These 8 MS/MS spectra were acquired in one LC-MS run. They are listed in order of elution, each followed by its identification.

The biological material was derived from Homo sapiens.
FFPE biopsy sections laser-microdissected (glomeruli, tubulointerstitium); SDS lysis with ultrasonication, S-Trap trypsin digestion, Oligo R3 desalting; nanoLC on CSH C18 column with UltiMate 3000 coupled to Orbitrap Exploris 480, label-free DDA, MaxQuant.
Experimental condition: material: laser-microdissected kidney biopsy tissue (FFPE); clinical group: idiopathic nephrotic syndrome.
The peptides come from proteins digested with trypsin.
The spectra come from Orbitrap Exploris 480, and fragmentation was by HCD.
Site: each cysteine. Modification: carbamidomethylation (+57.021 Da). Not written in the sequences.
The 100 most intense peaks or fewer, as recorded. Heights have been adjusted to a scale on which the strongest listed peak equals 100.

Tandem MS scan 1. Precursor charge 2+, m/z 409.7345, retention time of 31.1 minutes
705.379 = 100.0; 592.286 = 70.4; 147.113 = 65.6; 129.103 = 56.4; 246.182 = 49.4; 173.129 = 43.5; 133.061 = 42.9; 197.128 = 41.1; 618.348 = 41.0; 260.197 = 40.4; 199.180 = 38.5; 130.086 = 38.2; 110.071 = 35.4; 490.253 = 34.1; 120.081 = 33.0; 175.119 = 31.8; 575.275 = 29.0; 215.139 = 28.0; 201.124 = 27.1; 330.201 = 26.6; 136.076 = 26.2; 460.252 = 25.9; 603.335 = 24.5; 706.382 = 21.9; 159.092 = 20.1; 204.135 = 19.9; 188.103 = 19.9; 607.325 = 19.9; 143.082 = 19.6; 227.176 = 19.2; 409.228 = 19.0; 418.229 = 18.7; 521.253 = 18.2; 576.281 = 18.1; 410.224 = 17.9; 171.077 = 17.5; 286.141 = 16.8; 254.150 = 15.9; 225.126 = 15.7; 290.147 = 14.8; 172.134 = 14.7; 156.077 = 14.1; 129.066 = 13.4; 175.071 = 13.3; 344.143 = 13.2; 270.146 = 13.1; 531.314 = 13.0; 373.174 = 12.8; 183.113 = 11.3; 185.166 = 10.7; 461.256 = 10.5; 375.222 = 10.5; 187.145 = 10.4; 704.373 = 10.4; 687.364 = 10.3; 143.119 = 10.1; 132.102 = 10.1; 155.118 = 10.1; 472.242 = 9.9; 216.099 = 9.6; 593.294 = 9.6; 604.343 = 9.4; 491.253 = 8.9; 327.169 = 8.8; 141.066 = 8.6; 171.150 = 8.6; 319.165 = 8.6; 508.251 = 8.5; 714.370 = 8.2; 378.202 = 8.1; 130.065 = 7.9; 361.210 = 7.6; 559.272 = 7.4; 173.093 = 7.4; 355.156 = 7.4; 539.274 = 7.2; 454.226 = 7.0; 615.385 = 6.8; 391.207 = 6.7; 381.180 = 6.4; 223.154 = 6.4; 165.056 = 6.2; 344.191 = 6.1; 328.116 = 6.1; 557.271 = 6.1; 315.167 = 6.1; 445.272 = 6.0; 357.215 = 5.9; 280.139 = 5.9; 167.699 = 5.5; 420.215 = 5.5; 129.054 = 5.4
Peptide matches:
#1 LSKDEVK: 0.99
Annotation:
m/z 129.103: y1-H2O
m/z 130.086: y1-NH3
m/z 147.113: y1
m/z 173.129: a2
m/z 183.113: b2-H2O
m/z 201.124: b2
m/z 246.182: y2
m/z 344.143: internal DEV
m/z 344.191: y6-H2O++
m/z 357.215: y3-H2O
m/z 373.174: internal KDE
m/z 375.222: y3
m/z 472.242: y4-H2O
m/z 490.253: y4
m/z 491.253: y4 isotope
m/z 618.348: y5
m/z 687.364: y6-H2O
m/z 705.379: y6
m/z 706.382: y6 isotope

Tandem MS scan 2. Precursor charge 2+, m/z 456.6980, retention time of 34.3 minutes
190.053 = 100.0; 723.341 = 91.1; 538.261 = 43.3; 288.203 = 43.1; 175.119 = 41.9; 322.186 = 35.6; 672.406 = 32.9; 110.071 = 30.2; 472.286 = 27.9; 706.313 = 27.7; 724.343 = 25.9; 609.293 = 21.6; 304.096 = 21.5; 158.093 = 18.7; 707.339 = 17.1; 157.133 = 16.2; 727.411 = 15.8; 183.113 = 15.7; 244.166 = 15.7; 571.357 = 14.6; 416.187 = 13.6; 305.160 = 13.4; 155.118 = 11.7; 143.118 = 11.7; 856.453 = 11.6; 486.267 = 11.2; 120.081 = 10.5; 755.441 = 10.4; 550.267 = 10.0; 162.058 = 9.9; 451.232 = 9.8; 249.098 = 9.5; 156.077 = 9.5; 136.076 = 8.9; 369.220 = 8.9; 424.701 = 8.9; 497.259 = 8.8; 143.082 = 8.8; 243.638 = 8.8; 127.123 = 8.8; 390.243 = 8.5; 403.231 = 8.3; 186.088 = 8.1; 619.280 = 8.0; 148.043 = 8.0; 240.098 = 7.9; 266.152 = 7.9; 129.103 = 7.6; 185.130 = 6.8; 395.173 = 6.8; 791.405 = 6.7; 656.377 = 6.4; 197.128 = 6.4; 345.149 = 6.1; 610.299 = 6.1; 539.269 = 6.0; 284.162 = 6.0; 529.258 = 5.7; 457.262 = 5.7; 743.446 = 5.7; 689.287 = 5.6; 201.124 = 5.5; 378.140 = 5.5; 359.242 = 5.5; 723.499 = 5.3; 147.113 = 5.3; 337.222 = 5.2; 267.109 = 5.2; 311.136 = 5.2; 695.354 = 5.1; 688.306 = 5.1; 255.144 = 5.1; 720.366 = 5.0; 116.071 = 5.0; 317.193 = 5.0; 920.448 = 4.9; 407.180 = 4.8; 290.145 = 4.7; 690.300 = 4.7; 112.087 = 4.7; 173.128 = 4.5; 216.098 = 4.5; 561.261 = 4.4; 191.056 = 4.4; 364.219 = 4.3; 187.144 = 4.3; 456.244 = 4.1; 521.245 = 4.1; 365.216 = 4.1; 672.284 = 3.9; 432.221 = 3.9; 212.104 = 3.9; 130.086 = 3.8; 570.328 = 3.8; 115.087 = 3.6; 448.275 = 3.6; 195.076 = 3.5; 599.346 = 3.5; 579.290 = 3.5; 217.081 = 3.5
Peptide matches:
#1 (ac)-M(ox)NASEFR: 0.99
Annotation:
m/z 112.087: imm R-NH3
m/z 120.081: imm F
m/z 158.093: y1-NH3
m/z 162.058: a1
m/z 175.119: y1
m/z 190.053: b1
m/z 191.056: b1 isotope
m/z 240.098: b2-CH4SO
m/z 304.096: b2
m/z 305.160: y2-NH3
m/z 311.136: b3-CH4SO
m/z 322.186: y2
m/z 424.701: precursor-CH4SO++
m/z 451.232: y3
m/z 538.261: y4
m/z 539.269: y4 isotope
m/z 609.293: y5
m/z 610.299: y5 isotope
m/z 706.313: y6-NH3
m/z 723.341: y6
m/z 724.343: y6 isotope

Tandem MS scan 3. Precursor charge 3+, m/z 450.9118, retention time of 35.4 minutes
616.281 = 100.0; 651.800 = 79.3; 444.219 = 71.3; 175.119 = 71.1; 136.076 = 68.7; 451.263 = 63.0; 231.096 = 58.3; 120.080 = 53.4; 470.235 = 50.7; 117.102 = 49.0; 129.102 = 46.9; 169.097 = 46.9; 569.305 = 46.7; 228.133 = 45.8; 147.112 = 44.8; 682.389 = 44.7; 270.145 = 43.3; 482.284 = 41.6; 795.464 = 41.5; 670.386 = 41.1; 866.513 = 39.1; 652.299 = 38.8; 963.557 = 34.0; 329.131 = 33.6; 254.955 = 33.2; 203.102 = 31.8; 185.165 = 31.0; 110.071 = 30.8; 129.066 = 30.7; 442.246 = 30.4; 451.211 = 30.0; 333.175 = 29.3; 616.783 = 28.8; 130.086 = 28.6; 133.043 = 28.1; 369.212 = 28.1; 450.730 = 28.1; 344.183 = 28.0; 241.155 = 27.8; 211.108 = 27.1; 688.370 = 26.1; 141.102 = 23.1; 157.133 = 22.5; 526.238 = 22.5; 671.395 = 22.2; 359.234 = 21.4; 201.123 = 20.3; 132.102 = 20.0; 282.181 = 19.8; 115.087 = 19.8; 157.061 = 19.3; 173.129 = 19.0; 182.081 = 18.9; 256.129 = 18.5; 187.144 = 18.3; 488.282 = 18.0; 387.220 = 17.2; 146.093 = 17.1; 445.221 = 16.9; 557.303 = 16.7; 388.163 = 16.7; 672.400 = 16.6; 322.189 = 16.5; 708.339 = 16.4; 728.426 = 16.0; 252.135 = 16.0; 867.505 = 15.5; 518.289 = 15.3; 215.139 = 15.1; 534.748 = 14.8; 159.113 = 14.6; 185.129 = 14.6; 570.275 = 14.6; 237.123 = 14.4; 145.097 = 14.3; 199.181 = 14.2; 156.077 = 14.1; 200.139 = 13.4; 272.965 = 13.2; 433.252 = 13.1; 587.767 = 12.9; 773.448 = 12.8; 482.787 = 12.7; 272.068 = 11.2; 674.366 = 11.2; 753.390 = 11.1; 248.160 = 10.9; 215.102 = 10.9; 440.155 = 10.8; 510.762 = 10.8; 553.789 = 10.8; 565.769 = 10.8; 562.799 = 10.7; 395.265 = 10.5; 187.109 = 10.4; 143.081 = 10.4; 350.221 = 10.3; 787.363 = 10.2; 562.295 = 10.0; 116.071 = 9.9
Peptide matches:
#1 VQCPALIVHGEK: 0.99
Annotation:
m/z 110.071: imm H
m/z 129.102: y1-H2O
m/z 130.086: y1-NH3
m/z 133.043: imm C(cam)
m/z 147.112: y1
m/z 200.139: a2
m/z 211.108: b2-NH3
m/z 228.133: b2
m/z 282.181: internal PAL
m/z 333.175: y3
m/z 388.163: b3
m/z 395.265: internal PALI
m/z 470.235: y4
m/z 482.284: y9++
m/z 482.787: y9++ isotope
m/z 553.789: y10-NH3++
m/z 562.295: y10++
m/z 562.799: y10++ isotope
m/z 569.305: y5
m/z 682.389: y6
m/z 795.464: y7
m/z 866.513: y8
m/z 963.557: y9

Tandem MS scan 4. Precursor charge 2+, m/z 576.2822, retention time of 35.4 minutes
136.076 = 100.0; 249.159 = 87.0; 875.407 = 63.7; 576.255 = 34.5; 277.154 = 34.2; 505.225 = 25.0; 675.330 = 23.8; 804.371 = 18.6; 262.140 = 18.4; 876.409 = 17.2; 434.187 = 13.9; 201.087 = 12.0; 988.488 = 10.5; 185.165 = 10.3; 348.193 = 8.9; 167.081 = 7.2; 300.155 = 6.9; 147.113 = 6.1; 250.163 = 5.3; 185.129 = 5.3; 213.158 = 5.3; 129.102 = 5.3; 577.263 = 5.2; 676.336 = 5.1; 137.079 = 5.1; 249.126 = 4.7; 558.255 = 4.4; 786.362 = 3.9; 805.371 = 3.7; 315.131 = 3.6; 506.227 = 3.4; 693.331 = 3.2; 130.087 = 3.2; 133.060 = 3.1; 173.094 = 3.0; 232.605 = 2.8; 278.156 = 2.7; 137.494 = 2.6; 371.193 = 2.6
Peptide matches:
#1 YLAEVAAGDDK: 0.99
Annotation:
m/z 129.102: y1-H2O
m/z 130.087: y1-NH3
m/z 136.076: imm Y
m/z 137.079: imm Y isotope
m/z 147.113: y1
m/z 173.094: internal AE-CO
m/z 185.129: internal LA
m/z 201.087: internal AE
m/z 249.159: a2
m/z 250.163: a2 isotope
m/z 262.140: y2
m/z 277.154: b2
m/z 278.156: b2 isotope
m/z 300.155: internal AEV
m/z 315.131: internal AAGD
m/z 348.193: b3
m/z 371.193: internal AEVA
m/z 434.187: y4
m/z 505.225: y5
m/z 506.227: y5 isotope
m/z 558.255: y6-H2O
m/z 675.330: y7
m/z 676.336: y7 isotope
m/z 786.362: y8-H2O
m/z 804.371: y8
m/z 805.371: y8 isotope
m/z 875.407: y9
m/z 876.409: y9 isotope
m/z 988.488: y10

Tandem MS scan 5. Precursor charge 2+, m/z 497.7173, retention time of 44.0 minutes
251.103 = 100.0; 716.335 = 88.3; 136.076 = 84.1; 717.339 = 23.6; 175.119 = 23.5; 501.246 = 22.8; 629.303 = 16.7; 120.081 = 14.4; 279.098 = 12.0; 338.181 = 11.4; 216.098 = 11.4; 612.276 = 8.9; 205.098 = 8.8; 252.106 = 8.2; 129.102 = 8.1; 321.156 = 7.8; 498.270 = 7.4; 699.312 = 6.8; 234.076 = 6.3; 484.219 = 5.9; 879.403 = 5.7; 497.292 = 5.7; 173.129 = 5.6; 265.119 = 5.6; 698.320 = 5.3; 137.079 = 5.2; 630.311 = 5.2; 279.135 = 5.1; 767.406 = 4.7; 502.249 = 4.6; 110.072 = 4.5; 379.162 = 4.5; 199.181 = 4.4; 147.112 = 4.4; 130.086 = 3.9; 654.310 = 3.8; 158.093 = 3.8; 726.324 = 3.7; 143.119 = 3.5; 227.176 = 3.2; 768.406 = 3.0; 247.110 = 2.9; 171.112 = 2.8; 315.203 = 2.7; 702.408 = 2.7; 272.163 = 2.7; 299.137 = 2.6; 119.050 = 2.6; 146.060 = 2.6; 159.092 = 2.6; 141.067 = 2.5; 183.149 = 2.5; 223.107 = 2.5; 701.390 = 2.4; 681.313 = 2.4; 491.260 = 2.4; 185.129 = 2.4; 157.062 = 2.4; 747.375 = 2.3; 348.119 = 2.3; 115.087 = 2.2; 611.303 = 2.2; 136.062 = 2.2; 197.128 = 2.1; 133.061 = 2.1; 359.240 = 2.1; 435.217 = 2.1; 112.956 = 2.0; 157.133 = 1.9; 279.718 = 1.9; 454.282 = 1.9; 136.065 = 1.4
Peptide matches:
#1 DYSQYYR: 0.99
Annotation:
m/z 136.076: imm Y
m/z 137.079: imm Y isotope
m/z 158.093: y1-NH3
m/z 175.119: y1
m/z 216.098: internal SQ
m/z 251.103: a2
m/z 252.106: a2 isotope
m/z 279.098: b2
m/z 321.156: y2-NH3
m/z 338.181: y2
m/z 348.119: b3-H2O
m/z 379.162: internal YSQ
m/z 484.219: y3-NH3
m/z 501.246: y3
m/z 502.249: y3 isotope
m/z 612.276: y4-NH3
m/z 629.303: y4
m/z 630.311: y4 isotope
m/z 698.320: y5-H2O
m/z 699.312: y5-NH3
m/z 716.335: y5
m/z 717.339: y5 isotope
m/z 879.403: y6

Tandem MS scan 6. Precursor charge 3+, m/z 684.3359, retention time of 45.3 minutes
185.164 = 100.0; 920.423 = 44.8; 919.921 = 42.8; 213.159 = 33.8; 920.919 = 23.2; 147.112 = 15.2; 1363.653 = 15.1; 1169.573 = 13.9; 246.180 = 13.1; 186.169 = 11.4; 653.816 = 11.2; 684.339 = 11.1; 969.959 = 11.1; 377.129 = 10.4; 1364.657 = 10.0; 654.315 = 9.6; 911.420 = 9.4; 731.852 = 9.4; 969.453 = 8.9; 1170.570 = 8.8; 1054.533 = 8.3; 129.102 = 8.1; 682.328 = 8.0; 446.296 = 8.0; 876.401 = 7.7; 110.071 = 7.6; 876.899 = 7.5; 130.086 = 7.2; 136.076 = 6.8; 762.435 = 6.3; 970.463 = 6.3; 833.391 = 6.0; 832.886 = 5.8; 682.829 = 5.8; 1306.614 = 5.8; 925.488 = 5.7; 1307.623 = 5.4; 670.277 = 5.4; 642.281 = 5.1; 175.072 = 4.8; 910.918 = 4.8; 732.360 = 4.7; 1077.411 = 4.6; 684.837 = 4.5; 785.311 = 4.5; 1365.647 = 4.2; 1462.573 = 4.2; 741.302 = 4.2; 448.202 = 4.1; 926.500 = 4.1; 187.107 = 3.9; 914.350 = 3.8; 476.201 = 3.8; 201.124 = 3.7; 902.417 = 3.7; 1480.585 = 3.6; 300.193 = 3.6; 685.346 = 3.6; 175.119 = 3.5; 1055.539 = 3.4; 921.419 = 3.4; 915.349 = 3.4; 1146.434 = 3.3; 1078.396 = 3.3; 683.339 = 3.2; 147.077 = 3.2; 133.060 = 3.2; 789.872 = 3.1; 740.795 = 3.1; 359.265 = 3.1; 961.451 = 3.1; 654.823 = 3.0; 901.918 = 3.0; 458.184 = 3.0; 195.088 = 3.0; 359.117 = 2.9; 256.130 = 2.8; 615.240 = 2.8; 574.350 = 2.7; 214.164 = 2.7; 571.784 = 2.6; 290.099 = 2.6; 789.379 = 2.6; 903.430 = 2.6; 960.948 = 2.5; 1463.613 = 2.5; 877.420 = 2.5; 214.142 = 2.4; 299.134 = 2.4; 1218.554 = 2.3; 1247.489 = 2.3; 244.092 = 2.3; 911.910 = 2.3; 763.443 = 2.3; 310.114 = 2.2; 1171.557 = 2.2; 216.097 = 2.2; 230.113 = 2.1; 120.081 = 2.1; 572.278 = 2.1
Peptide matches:
#1 IVSSSDVGHDEYSTQSLVK: 0.99
Annotation:
m/z 110.071: imm H
m/z 129.102: y1-H2O
m/z 130.086: y1-NH3
m/z 136.076: imm Y
m/z 147.077: internal SS-CO
m/z 147.112: y1
m/z 175.072: internal SS
m/z 185.164: a2
m/z 186.169: a2 isotope
m/z 187.107: internal VS
m/z 195.088: internal GH
m/z 201.124: internal SL
m/z 213.159: b2
m/z 214.164: b2 isotope
m/z 216.097: internal QS
m/z 230.113: internal TQ
m/z 246.180: y2
m/z 290.099: internal SSD
m/z 300.193: b3
m/z 310.114: internal GHD
m/z 359.265: y3
m/z 377.129: internal SSSD
m/z 446.296: y4
m/z 574.350: y5
m/z 653.816: y11++
m/z 654.315: y11++ isotope
m/z 682.328: y12++
m/z 682.829: y12++ isotope
m/z 684.339: precursor+++
m/z 731.852: y13++
m/z 732.360: y13++ isotope
m/z 762.435: y7
m/z 763.443: y7 isotope
m/z 789.379: y14++
m/z 832.886: y15++
m/z 833.391: y15++ isotope
m/z 876.401: y16++
m/z 876.899: y16++ isotope
m/z 910.918: y17-H2O++
m/z 911.420: y17-NH3++
m/z 919.921: y17++
m/z 920.423: y17++ isotope
m/z 920.919: y17++ 2nd isotope
m/z 921.419: y17++ 3rd isotope
m/z 925.488: y8
m/z 960.948: y18-NH3++
m/z 961.451: y18-NH3++ isotope
m/z 969.453: y18++
m/z 969.959: y18++ isotope
m/z 970.463: y18++ 2nd isotope
m/z 1054.533: y9
m/z 1055.539: y9 isotope
m/z 1169.573: y10
m/z 1170.570: y10 isotope
m/z 1306.614: y11
m/z 1307.623: y11 isotope
m/z 1363.653: y12
m/z 1364.657: y12 isotope

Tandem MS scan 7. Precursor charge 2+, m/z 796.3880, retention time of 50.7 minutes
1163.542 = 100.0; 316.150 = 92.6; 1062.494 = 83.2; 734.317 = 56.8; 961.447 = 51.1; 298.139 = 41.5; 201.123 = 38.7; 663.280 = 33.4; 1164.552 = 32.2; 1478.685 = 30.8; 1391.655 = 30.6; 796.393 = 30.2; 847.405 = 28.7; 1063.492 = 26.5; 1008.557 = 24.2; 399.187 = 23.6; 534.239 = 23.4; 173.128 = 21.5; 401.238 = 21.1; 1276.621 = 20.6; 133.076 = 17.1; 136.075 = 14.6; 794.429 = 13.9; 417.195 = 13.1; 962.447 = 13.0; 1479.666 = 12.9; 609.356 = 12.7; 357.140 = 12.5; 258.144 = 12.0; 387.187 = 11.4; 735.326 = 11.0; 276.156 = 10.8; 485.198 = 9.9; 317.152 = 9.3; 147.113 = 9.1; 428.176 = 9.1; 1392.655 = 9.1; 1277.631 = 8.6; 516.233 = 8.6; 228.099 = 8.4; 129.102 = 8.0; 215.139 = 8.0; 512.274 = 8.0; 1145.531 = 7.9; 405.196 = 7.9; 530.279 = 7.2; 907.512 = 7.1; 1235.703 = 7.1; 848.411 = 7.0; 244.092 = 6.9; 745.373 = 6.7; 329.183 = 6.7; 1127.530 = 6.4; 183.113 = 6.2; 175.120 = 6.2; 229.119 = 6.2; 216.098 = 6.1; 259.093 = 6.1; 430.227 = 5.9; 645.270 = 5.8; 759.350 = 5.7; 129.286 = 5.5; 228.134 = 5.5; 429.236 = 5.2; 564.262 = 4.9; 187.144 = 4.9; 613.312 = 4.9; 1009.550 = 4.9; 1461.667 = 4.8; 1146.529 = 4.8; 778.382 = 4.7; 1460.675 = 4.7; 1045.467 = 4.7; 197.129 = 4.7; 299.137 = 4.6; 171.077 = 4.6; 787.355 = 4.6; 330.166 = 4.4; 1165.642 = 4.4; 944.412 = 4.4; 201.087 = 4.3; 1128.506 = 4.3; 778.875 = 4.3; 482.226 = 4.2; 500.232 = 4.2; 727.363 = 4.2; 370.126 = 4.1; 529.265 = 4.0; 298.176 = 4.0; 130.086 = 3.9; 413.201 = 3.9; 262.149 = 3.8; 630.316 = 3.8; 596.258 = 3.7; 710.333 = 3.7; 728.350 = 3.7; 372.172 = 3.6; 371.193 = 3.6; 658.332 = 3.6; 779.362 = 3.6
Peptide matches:
#1 ISDLTTNLAEEEEK: 0.99
Annotation:
m/z 129.102: y1-H2O
m/z 130.086: y1-NH3
m/z 147.113: y1
m/z 173.128: a2
m/z 183.113: b2-H2O
m/z 187.144: internal LT-CO
m/z 197.129: internal LT-H2O
m/z 201.087: internal AE
m/z 201.123: b2
m/z 215.139: internal LT
m/z 216.098: internal TN
m/z 228.134: internal NL
m/z 229.119: internal DL
m/z 258.144: y2-H2O
m/z 259.093: internal EE
m/z 276.156: y2
m/z 298.139: b3-H2O
m/z 316.150: b3
m/z 317.152: b3 isotope
m/z 329.183: internal TNL
m/z 330.166: internal DLT
m/z 387.187: y3-H2O
m/z 401.238: a4
m/z 405.196: y3
m/z 417.195: internal SDLT
m/z 429.236: b4
m/z 430.227: internal LTTN
m/z 512.274: b5-H2O
m/z 516.233: y4-H2O
m/z 530.279: b5
m/z 534.239: y4
m/z 613.312: b6-H2O
m/z 645.270: y5-H2O
m/z 663.280: y5
m/z 727.363: b7-H2O
m/z 728.350: b7-NH3
m/z 734.317: y6
m/z 735.326: y6 isotope
m/z 745.373: b7
m/z 796.393: precursor++
m/z 847.405: y7
m/z 848.411: y7 isotope
m/z 944.412: y8-NH3
m/z 961.447: y8
m/z 962.447: y8 isotope
m/z 1045.467: y9-NH3
m/z 1062.494: y9
m/z 1063.492: y9 isotope
m/z 1145.531: y10-H2O
m/z 1146.529: y10-H2O isotope
m/z 1163.542: y10
m/z 1164.552: y10 isotope
m/z 1276.621: y11
m/z 1277.631: y11 isotope
m/z 1391.655: y12
m/z 1392.655: y12 isotope
m/z 1460.675: y13-H2O
m/z 1461.667: y13-NH3
m/z 1478.685: y13

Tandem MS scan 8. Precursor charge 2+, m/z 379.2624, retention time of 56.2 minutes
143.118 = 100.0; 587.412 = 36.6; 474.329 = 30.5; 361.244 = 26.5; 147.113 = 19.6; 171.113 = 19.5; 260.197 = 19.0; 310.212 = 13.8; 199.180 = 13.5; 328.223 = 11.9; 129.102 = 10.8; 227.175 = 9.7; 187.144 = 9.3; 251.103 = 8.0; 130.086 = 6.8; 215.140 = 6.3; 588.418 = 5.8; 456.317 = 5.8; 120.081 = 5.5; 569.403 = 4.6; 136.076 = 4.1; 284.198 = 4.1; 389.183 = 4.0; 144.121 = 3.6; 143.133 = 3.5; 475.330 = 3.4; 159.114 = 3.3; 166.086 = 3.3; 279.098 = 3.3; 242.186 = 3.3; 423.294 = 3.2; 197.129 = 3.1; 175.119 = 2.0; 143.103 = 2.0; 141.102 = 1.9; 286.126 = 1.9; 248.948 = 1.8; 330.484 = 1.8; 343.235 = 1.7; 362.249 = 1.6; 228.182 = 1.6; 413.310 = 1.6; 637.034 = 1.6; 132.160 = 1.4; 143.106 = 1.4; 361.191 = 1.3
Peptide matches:
#1 GLILTLK: 0.95
Annotation:
m/z 129.102: y1-H2O
m/z 130.086: y1-NH3
m/z 143.118: a2
m/z 144.121: a2 isotope
m/z 147.113: y1
m/z 171.113: b2
m/z 187.144: internal LT-CO
m/z 197.129: internal LT-H2O
m/z 199.180: internal LI-CO
m/z 215.140: internal LT
m/z 227.175: internal LI
m/z 242.186: y2-H2O
m/z 260.197: y2
m/z 284.198: b3
m/z 310.212: internal ILT-H2O
m/z 328.223: internal ILT
m/z 343.235: y3-H2O
m/z 361.244: y3
m/z 362.249: y3 isotope
m/z 456.317: y4-H2O
m/z 474.329: y4
m/z 475.330: y4 isotope
m/z 569.403: y5-H2O
m/z 587.412: y5
m/z 588.418: y5 isotope